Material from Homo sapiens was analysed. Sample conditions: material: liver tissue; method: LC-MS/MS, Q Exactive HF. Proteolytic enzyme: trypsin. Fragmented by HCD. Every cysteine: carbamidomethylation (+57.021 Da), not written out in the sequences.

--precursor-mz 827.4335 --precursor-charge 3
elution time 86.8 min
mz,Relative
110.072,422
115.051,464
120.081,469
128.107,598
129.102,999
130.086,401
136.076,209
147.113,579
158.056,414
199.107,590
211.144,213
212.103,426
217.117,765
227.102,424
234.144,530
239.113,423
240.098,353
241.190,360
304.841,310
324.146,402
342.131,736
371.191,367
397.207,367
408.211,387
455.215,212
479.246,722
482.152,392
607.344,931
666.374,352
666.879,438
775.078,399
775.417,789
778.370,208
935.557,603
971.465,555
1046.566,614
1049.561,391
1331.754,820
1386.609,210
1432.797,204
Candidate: [Carbamyl]-NPEDLIWHTPEGISIKPLYSK (0.90)
Calculated mass: 2479.2747 Da
Share of listed intensity explained: 59%
Protein: Methylmalonyl-CoA mutase, mitochondrial (MMUT, P22033)
Position in protein: 55-75
Protein's organism: Homo sapiens
Measured neutral mass: 2479.279 Da
Order taken from the database: P2-H8, P10-I13, S14-K16, P17-L18
Marked peaks:
y1	147.113
y2	234.144
y3	397.207
y3 2+	199.107
y5	607.344
y8	935.557
y12	1331.754
y12 2+	666.374
y13	1432.797
y20 3+	775.078
b1	158.056
y1-H2O	129.102
y1-NH3	130.086
y2-NH3	217.117
b4-NH3	482.152
int. PED	342.131
int. PEDL	455.215
immonium H	110.072
immonium Y	136.076
y12 2+ isotope	666.879
y20 3+ isotope	775.417